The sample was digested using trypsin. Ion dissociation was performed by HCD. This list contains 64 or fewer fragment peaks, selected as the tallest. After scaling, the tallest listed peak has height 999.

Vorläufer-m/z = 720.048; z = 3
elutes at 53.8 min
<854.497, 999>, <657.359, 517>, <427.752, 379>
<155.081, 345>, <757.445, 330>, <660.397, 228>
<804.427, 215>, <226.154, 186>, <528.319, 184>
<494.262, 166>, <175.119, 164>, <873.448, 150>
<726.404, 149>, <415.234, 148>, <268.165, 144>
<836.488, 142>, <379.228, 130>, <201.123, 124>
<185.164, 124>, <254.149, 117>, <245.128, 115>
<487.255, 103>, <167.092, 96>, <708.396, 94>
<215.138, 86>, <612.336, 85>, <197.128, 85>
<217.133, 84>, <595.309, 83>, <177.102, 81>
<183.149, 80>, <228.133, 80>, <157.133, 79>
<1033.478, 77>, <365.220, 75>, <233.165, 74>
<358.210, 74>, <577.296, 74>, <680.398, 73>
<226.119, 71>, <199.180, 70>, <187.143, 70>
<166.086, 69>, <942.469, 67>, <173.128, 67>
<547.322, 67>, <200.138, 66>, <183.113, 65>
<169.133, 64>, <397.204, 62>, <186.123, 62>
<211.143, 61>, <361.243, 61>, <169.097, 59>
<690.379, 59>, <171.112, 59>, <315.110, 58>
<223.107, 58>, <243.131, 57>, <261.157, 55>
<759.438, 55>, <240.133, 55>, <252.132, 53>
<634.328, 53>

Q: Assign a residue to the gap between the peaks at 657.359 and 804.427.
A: For a gap of 147.068, the match is phenylalanine (F), with residue mass 147.068.

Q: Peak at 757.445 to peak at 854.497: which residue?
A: The interval measures 97.052 and matches proline (P), residue mass 97.053.

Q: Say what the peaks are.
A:
y3 +TLK	361.243
y6 +GLE	660.397
y7 +P	757.445
y7 2+	379.228
y8 +P	854.497
y8 2+	427.752
b1 +(cam)-I	171.112
b2 +P	268.165
b3 +F	415.234
b4 +L	528.319
b5 +E	657.359
b6 +F	804.427
y8-H2O	836.488
b7-H2O	873.448
b8-H2O	1033.478
internal PG	155.081
internal VP-CO	169.133
internal TL-CO	187.143
internal VP	197.128
internal TL	215.138
internal PF-CO	217.133
internal FL-CO	233.165
internal PF	245.128
internal PPG	252.132
internal PGV	254.149
internal FL	261.157
internal C(cam)PG	315.110
internal PFL	358.210
internal PPGL	365.220
internal PGLE	397.204
internal PFLE	487.255
internal PPGLE	494.262
internal PPGLET	595.309

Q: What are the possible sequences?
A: (cam)-IPFLEFSC(cam)PGVPPGLETLK
Conf.: probable